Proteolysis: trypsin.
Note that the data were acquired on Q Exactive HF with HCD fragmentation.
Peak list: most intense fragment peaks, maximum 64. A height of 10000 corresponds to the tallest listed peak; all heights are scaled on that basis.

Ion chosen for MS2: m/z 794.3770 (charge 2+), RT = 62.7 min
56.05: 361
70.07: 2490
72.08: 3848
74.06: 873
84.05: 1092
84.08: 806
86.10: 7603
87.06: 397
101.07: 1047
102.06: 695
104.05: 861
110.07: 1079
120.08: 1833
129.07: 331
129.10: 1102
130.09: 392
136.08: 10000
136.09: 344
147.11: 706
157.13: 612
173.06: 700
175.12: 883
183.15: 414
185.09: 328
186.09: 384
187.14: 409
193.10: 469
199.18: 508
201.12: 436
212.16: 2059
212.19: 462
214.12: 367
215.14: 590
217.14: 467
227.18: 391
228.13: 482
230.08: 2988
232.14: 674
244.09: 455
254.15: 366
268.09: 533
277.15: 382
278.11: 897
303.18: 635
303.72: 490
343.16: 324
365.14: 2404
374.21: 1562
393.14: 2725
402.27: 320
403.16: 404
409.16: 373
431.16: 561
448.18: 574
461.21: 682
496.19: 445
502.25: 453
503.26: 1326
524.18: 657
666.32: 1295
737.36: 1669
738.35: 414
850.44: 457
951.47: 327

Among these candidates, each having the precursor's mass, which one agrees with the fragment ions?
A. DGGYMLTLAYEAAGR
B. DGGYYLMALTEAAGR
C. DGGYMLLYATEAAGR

A

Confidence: confident
Assigned peaks: imm(T) at 74.06, imm(E-18) at 84.05, imm(L/I) at 86.10, internal-AG-28 at 101.07, imm(E) at 102.06, imm(M) at 104.05, internal-AG at 129.07, imm(Y) at 136.08, b2 at 173.06, y1 at 175.12, internal-LT-28 at 187.14, internal-LT at 215.14, b3 at 230.08, y2 at 232.14, internal-GGY at 278.11, y3 at 303.18, a4 at 365.14, y4 at 374.21, b4 at 393.14, internal-GGYM at 409.16, a5 at 496.19, y5 at 503.26, b5 at 524.18, y6 at 666.32, y7 at 737.36, y8 at 850.44